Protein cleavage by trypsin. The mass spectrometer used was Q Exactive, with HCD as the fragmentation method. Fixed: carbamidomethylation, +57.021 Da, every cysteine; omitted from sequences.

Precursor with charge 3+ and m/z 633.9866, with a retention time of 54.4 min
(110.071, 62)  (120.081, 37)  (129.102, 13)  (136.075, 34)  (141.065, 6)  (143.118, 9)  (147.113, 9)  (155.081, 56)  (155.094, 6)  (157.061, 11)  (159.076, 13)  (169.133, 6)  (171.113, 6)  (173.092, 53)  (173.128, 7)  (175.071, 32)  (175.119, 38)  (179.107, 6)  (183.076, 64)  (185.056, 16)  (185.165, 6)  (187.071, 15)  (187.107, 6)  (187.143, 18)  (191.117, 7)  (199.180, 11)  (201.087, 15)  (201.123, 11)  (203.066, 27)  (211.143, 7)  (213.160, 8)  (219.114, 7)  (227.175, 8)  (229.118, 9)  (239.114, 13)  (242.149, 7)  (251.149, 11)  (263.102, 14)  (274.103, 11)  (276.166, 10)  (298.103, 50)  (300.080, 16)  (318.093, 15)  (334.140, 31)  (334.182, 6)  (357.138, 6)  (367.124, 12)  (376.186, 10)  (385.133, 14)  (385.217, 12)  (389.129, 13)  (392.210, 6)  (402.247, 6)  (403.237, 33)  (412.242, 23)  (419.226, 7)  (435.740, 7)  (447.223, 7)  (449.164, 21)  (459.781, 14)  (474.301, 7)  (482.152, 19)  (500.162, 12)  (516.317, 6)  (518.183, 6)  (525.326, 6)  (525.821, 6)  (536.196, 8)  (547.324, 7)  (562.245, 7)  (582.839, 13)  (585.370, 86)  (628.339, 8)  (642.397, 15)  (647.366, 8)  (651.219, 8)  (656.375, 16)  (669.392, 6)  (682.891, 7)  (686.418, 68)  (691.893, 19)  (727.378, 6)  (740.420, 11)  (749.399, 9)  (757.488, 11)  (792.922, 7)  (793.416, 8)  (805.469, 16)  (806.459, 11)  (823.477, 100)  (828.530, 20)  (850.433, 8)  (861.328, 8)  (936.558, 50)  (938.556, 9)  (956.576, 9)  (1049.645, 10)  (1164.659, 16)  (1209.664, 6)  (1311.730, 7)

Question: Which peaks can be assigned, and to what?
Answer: y1 +R = 175.119 | y2 +T = 276.166 | y5 +PLV = 585.370 | y6 +T = 686.418 | y7 +H = 823.477 | y7^2+ = 412.242 | y8 +L = 936.558 | y9 +I = 1049.645 | y9^2+ = 525.326 | y10^2+ +D = 582.839 | y11 +F = 1311.730 | y11^2+ = 656.375 | y12^2+ +A = 691.893 | y13^2+ +D = 749.399 | y14^2+ +S = 792.922 | y15^2+ +D = 850.433 | b2 +EA = 201.087 | y6-NH3 = 669.392 | y7-H2O = 805.469 | y7-H2O^2+ = 403.237 | y8-H2O^2+ = 459.781 | y9-H2O^2+ = 516.317 | y11-H2O^2+ = 647.366 | y12-H2O^2+ = 682.891 | b2-H2O = 183.076 | b3-H2O = 298.103 | b4-H2O = 385.133 | b5-H2O = 500.162 | a2 = 173.092 | int. AD-CO = 159.076 | int. VT-CO = 173.128 | int. DS-CO = 175.071 | int. DS-H2O = 185.056 | int. LV-CO = 185.165 | int. AD = 187.071 | int. AF-CO = 191.117 | int. IL-CO = 199.180 | int. VT = 201.123 | int. DS = 203.066 | int. PL = 211.143 | int. LV = 213.160 | int. AF = 219.114 | int. IL = 227.175 | int. DI = 229.118 | int. HT = 239.114 | int. LH = 251.149 | int. FD = 263.102 | int. ADS = 274.103 | int. DSD-H2O = 300.080 | int. DSD = 318.093 | int. DAF = 334.140 | int. FDI = 376.186 | int. ADSD = 389.129 | int. AFDI = 447.223 | int. DAFD = 449.164 | Imm-H = 110.071 | Imm-F = 120.081 | y14^2+ isotope = 793.416

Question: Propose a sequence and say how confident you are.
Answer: EADSDAFDILHTPLVTR
Probability: 99%

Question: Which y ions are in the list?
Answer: y1, y2, y5, y6, y7, y8, y9, y10, y11, y12, y13, y14 and y15.

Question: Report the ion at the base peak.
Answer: The peak at m/z 823.477 belongs to y7, i.e. the last 7 residues (HTPLVTR), charge 1+.

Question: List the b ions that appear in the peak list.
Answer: b2.

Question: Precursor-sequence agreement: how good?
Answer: The error is +0.3 ppm relative to the theoretical m/z of 633.9864.